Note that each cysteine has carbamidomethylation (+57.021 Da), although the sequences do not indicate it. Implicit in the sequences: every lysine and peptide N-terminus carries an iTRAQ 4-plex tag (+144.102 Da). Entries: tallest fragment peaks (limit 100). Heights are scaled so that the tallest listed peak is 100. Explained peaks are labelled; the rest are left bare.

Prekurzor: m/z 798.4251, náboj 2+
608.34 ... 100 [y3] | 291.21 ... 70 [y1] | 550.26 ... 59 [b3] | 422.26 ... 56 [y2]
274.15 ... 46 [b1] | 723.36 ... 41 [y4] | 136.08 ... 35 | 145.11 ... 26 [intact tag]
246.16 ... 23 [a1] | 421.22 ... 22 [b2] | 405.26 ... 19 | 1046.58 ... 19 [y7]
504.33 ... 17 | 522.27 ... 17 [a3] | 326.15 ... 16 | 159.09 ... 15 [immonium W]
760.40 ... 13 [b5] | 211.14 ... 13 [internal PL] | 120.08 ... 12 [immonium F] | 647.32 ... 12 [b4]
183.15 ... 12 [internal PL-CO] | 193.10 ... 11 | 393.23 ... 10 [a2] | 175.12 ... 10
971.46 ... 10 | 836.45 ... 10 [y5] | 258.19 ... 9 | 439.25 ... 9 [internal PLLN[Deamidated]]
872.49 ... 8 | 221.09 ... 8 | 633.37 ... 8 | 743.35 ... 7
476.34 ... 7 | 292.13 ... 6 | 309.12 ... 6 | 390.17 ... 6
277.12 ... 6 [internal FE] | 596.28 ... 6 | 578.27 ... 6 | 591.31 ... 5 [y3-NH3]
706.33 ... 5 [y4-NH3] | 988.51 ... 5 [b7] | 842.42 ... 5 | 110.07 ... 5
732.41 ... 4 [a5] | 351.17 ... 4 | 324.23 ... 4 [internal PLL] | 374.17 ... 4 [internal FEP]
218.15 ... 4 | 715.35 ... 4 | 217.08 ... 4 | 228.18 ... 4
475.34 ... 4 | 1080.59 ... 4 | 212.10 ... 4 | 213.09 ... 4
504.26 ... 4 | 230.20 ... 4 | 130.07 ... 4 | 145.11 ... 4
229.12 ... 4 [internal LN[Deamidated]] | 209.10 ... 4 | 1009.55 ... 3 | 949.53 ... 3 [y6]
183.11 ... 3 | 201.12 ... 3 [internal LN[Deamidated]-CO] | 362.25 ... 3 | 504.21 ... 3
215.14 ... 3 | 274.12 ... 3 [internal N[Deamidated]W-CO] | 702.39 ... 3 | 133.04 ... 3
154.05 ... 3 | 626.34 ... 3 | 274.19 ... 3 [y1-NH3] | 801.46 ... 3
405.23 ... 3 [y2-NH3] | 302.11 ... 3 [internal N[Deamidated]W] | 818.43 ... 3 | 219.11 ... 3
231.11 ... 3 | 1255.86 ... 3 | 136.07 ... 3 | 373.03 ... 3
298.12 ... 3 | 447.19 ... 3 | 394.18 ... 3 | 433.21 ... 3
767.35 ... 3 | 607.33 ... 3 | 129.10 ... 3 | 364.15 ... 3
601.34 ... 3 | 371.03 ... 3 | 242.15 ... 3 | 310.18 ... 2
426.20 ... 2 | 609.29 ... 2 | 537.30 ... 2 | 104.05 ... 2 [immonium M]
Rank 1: EFEPLLN[Deamidated]WMK 0.99
Elemental formula: C70[13C]6H114N14[15N]2O19S | Monoisotopic mass: 1594.8309 Da | Precursor mass error: +3.0 ppm | Matched intensity: 65% | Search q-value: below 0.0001 | Organism: Mus musculus

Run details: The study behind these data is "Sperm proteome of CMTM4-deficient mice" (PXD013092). Source organism: Mus musculus. The protease used was trypsin. Data acquired on Q Exactive.